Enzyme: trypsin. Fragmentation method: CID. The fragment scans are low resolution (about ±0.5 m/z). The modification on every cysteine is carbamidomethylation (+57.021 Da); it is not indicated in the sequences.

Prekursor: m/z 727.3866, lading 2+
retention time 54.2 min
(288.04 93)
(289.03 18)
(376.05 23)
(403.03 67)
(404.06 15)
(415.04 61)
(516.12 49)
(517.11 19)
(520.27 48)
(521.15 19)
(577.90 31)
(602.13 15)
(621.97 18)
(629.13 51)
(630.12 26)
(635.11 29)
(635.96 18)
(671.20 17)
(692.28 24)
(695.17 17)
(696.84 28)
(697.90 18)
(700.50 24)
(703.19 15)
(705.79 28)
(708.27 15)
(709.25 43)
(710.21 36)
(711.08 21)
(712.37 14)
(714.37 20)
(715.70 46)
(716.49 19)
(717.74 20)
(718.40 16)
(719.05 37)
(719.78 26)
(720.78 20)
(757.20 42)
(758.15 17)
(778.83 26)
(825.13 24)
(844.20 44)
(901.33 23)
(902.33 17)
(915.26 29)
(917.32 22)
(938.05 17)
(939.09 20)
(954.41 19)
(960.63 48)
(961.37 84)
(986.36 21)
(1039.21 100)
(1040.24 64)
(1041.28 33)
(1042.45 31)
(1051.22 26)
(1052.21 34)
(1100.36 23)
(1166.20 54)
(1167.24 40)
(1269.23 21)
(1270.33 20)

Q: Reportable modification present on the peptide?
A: The answer is no.

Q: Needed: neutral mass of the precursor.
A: Taking the proton mass 1.00728 off the m/z and then multiplying by 2 gives 1452.759 Da.

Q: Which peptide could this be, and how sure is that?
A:
* LADDPNAQLLDIR (confidence 0.99)

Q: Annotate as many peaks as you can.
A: y2 (288.04); y3 (403.03); y3 13C (404.06); b4 (415.04); y4 (516.12); y4 13C (517.11); y9++ (520.27); y10++ (577.90); y5 (629.13); y5 13C (630.12); y11++ (635.11); precursor-H2O++ (718.40); y6 (757.20); y6 13C (758.15); b8 (825.13); b9 (938.05); y9 (1039.21); y9 13C (1040.24); b10 (1051.22); b11 (1166.20); b11 13C (1167.24); y11 (1269.23); y11 13C (1270.33)

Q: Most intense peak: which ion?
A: m/z 1039.21 corresponds to y9, i.e. the last 9 residues (PNAQLLDIR), charge 1+.

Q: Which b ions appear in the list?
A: b4, b8, b9, b10 and b11.